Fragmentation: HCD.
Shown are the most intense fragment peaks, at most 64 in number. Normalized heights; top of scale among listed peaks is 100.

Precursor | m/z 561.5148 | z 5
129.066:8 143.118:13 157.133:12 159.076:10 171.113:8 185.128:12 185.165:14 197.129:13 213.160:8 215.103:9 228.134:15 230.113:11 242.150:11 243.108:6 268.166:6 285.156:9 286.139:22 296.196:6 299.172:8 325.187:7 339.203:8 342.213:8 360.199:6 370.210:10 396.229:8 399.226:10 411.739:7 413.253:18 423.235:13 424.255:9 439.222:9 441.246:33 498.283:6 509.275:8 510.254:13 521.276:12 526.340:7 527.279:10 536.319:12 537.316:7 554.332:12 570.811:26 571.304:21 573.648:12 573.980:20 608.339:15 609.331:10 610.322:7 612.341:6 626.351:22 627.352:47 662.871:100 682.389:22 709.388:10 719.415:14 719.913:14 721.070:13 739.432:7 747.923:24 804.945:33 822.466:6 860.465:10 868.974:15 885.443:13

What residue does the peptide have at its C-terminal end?
Arginine (R)

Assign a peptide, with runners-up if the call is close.
QLVDAVLTGAVQNGLALVRPPGHHGQR (prob. 0.99)

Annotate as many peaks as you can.
360.20  y3
885.44  y8
521.28  y9^2+
570.81  y10^2+
627.35  y11^2+
662.87  y12^2+
719.42  y13^2+
747.92  y14^2+
804.95  y15^2+
868.97  y16^2+
242.15  b2
527.28  b5
626.35  b6
739.43  b7
860.47  y16-NH3^2+
439.22  b4-NH3
509.28  b5-H2O
510.25  b5-NH3
608.34  b6-H2O
822.47  b8-H2O
129.07  internal GA
143.12  internal AV-CO
157.13  internal LA-CO
159.08  internal TG
171.11  internal AV
185.13  internal LA
185.17  internal LV-CO
213.16  internal LV
215.10  internal VD
228.13  internal VQ
230.11  internal TGA
243.11  internal QN
285.16  internal NGL
286.14  internal VDA
299.17  internal AVQ
399.23  internal LVDA
719.91  y13^2+ M+1